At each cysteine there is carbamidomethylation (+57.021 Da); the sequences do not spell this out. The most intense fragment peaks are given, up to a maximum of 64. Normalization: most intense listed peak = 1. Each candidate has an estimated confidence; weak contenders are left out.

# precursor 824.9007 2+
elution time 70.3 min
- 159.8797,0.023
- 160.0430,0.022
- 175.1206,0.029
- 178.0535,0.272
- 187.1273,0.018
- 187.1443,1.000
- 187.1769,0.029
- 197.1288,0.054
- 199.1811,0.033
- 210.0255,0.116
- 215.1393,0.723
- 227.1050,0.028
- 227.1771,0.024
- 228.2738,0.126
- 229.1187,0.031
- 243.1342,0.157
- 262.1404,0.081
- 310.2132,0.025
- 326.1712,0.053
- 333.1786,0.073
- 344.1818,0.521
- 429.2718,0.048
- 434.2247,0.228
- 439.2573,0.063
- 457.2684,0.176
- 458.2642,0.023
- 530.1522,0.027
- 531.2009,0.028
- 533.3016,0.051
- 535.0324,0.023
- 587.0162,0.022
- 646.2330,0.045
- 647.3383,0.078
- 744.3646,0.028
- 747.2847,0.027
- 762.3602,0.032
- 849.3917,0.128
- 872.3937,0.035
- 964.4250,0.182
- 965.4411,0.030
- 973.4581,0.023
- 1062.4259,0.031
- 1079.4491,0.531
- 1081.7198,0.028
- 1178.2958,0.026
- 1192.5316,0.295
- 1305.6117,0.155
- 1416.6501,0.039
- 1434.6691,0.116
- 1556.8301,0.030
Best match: TIELIDDSDNVTADK
Reliability: 99%
Alternatives: none
Mods: none
Calculated monoisotopic mass: 1647.7839 Da
Mass error: +1.8 ppm
Share of listed intensity explained: 82%
Measured neutral mass: 1647.787 Da
What each peak is: 187.1443: a_2, 197.1288: b_2-H2O, 199.1811: internal LI-CO, 215.1393: b_2, 227.1771: internal LI, 229.1187: internal ID, 243.1342: internal IE, 262.1404: y_2, 326.1712: b_3-H2O, 333.1786: y_3, 344.1818: b_3, 429.2718: a_4, 434.2247: y_4, 439.2573: b_4-H2O, 457.2684: b_4, 533.3016: y_5, 647.3383: y_6, 744.3646: y_7-H2O, 762.3602: y_7, 849.3917: y_8, 964.4250: y_9, 1062.4259: y_10-NH3, 1079.4491: y_10, 1192.5316: y_11, 1305.6117: y_12, 1416.6501: y_13-H2O, 1434.6691: y_13

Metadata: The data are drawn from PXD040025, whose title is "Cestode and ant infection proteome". Source organism: Temnothorax nylanderi. Digest: trypsin. Spectra from Q Exactive HF, fragmentation method HCD.